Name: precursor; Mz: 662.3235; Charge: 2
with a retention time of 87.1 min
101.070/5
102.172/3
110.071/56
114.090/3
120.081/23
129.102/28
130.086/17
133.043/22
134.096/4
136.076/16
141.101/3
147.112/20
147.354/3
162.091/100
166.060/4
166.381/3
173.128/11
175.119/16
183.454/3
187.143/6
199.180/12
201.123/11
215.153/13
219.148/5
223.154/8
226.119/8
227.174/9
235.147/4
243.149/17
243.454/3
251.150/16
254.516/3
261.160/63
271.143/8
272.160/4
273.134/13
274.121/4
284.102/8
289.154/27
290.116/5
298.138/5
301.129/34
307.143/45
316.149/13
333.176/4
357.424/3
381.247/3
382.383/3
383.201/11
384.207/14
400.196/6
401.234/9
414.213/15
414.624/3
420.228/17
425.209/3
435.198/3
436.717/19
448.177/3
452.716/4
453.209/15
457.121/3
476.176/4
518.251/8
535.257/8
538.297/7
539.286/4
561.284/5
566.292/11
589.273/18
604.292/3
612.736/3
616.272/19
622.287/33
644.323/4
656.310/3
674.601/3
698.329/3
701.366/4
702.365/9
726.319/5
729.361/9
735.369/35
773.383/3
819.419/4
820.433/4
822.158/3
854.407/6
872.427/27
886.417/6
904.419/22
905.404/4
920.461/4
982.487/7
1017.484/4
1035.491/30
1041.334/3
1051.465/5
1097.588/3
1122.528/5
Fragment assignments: {"147.112": "y(1)", "307.143": "y(2)", "420.228": "y(3)", "535.257": "y(4)", "622.287": "y(5)", "735.369": "y(6)", "872.427": "y(7)", "436.717": "y(7)^2", "1035.491": "y(8)", "518.251": "y(8)^2", "289.154": "b(2)", "589.273": "b(4)", "702.365": "b(5)", "904.419": "b(7)", "452.716": "b(7)^2", "129.102": "y(1)-H2O", "130.086": "y(1)-NH3", "290.116": "y(2)-NH3", "1017.484": "y(8)-H2O", "271.143": "b(2)-H2O", "886.417": "b(7)-H2O", "162.091": "a(1)", "261.160": "a(2)", "561.284": "a(4)", "173.128": "int LS-CO", "201.123": "int LS", "223.154": "int HL-CO", "251.150": "int HL", "273.134": "int YH-CO", "274.121": "int LC(cam)", "298.138": "int LSD-H2O", "301.129": "int YH", "316.149": "int LSD", "400.196": "int VYH", "414.213": "int YHL", "453.209": "int HLSD", "110.071": "imm H", "120.081": "imm F", "133.043": "imm C(cam)", "136.076": "imm Y"}
Peptide call: (ac)-FVYHLSDLC(cam)K (prob. 99%)
Elemental formula: C61H90N14O17S; Explained intensity: 71%; Cleavages seen: 8 of 9; Taxon: Homo sapiens; Precursor neutral mass: 1322.632 Da

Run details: The sample comes from Homo sapiens. The proteins underwent trypsin digestion. Fragment ions were generated by HCD.